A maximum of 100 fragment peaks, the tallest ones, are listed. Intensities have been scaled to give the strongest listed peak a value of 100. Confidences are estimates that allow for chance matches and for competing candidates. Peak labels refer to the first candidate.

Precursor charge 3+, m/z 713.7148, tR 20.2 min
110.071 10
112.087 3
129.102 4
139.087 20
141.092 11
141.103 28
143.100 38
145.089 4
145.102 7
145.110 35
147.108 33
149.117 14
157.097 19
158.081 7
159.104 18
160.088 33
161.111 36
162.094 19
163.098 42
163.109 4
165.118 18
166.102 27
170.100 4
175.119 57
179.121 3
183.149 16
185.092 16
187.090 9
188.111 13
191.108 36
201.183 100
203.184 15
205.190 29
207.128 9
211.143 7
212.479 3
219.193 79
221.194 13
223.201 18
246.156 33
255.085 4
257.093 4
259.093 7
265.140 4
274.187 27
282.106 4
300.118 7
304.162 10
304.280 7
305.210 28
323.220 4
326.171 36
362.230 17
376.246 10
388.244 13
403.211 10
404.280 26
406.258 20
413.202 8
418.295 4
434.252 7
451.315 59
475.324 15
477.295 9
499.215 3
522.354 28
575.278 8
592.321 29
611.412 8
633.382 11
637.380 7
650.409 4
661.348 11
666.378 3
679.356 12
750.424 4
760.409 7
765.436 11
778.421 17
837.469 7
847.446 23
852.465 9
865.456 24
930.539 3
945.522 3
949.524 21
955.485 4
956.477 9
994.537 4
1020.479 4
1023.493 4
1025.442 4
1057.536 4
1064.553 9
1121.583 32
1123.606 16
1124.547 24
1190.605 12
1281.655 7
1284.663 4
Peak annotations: 451.315 is y1; 522.354 is y2; 650.409 is y3; 765.436 is y4; 852.465 is y5; 949.524 is y6; 1064.553 is y7; 406.258 is b1; 477.295 is b2; 592.321 is b3; 679.356 is b4; 778.421 is b5; 865.456 is b6; 1190.605 is b9; 633.382 is y3-NH3; 661.348 is b4-H2O; 760.409 is b5-H2O; 847.446 is b6-H2O; 750.424 is a5; 305.210 is whole tag
Proposed sequence: (itraq8)-TADSVSPLDPSDQAK(itraq8) 0.99
Precursor mass error: -4.2 ppm
Share of listed intensity explained: 21%
Measured neutral mass: 2138.123 Da

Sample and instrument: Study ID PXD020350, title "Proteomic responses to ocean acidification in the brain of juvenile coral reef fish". Taxon: Acanthochromis polyacanthus. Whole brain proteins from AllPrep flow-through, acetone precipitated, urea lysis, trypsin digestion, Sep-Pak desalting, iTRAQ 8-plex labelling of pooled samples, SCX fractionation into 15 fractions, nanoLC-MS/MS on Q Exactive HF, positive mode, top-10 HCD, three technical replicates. Sample conditions: material: whole brain; time: juvenile, 5 weeks old; extract: protein, tryptic peptides, SCX fractionated; mixed channels: control and elevated CO2 (short-term, long-term, inter-generational) for sensitive and tolerant parental phenotypes. The digest was prepared with trypsin. The mass spectrometer was Q Exactive HF.